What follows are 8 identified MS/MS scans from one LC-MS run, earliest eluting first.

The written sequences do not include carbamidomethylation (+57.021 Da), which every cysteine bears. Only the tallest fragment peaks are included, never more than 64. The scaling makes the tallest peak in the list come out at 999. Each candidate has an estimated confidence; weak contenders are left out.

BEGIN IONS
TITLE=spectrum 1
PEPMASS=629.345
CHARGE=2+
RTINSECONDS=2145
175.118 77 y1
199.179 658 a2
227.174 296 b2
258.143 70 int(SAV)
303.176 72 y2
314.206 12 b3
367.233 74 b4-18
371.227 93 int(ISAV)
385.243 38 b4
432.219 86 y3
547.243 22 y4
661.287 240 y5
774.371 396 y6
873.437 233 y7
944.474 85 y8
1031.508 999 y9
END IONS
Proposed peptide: IISAVLNDEQR, 0.99

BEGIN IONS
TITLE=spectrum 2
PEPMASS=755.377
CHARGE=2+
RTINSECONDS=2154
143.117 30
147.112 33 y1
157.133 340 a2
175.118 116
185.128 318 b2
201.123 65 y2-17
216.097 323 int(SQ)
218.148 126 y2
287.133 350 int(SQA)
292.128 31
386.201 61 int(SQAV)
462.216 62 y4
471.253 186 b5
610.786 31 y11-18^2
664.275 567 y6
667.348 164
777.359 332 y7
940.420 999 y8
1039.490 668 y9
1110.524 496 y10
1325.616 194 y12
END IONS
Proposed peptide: ALSQAVYISDEDAK, 0.99

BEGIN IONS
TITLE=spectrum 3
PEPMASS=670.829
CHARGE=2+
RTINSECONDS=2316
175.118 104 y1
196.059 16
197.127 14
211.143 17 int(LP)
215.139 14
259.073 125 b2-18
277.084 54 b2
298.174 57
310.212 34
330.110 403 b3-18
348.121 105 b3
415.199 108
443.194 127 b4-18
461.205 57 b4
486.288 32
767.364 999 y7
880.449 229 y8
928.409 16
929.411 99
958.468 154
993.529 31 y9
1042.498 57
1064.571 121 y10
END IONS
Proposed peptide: EM[+15.9949]ALLPYSSSAR, 0.90

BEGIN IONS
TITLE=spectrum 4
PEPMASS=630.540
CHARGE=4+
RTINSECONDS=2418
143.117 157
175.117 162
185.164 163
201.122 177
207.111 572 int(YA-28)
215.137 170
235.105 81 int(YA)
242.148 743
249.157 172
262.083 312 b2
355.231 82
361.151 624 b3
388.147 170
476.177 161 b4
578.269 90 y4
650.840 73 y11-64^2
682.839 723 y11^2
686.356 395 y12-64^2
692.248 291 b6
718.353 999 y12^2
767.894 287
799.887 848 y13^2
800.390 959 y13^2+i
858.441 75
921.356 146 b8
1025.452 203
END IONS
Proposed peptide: M[+15.9949]NVDTDTQYAFTRPVADHM[+15.9949]FK, 0.90

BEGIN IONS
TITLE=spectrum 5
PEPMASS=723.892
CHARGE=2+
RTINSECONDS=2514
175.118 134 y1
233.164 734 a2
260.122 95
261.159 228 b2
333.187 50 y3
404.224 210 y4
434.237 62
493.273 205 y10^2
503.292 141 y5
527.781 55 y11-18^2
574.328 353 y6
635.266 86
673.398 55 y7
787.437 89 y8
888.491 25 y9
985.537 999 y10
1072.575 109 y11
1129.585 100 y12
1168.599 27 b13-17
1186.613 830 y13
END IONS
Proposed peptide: FLGGSPTNVAVAASR, 0.99

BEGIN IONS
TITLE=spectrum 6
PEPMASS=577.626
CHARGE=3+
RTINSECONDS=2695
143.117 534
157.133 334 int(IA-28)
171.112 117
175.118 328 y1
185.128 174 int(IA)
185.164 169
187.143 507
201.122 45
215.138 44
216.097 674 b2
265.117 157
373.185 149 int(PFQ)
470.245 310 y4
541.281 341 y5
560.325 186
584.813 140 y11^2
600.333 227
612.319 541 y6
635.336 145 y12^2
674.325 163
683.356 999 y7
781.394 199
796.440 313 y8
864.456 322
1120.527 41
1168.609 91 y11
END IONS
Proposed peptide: SQVM[+15.9949]TPFQIAAAGTHR, 0.99

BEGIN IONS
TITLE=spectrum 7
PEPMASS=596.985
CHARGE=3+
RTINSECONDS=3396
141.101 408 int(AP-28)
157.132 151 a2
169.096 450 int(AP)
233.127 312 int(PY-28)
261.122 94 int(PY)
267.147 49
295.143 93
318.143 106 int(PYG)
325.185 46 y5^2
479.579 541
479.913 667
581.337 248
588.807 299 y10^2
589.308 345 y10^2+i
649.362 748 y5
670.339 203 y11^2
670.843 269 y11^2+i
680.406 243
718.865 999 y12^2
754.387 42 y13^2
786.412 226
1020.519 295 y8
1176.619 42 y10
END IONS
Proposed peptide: LAPAPYGVSFHPYLTR, 0.90

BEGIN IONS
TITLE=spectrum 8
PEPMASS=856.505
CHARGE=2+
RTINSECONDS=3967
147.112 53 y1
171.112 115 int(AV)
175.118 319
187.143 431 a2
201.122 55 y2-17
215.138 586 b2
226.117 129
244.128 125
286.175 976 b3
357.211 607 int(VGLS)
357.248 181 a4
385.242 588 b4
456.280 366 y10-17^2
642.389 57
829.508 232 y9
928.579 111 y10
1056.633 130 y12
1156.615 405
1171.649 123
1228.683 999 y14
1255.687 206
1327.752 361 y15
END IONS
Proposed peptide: TIAVVGDGAVGLSAVLAAK, 0.99

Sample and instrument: Cleaved with trypsin. Instrument used: Q Exactive.